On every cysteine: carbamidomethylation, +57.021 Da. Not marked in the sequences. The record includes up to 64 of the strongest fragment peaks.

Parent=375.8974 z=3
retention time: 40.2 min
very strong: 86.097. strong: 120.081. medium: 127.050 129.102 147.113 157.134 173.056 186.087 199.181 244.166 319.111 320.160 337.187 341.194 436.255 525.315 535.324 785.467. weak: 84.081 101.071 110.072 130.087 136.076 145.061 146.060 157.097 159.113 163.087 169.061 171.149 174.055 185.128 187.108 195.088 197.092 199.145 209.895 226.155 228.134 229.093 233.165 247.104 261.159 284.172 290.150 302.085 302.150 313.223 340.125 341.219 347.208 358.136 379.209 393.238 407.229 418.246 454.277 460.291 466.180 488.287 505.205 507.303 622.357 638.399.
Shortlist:
1) LAGVFIAIGHK [0.99]
Mods: none
Molecular formula: C54H88N14O12
Calculated mass: 1124.6706 Da
Bonds covered: 8 of 10
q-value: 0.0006
Measured neutral mass: 1124.670 Da
Residues the ladder does not order: L1-A2, G3-V4
What each peak is:
m/z 147.113: y1
m/z 284.172: y2
m/z 341.194: y3
m/z 454.277: y4
m/z 525.315: y5
m/z 638.399: y6
m/z 785.467: y7
m/z 393.238: y7++
m/z 185.128: b2
m/z 341.219: b4
m/z 488.287: b5
m/z 129.102: y1-H2O
m/z 130.087: y1-NH3
m/z 157.134: a2
m/z 313.223: a4
m/z 460.291: a5
m/z 157.097: internal-GV
m/z 195.088: internal-GH
m/z 228.134: internal-AGV
m/z 233.165: internal-FI-CO
m/z 261.159: internal-FI
m/z 379.209: internal-AIGH
m/z 84.081: immonium K-NH3
m/z 86.097: immonium L/I
m/z 110.072: immonium H
m/z 120.081: immonium F

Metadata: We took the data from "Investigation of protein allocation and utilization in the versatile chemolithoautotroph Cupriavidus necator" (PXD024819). Source species: Cupriavidus necator H16. The enzyme used for digestion was trypsin. The spectra come from Q Exactive HF, and fragmentation was by HCD.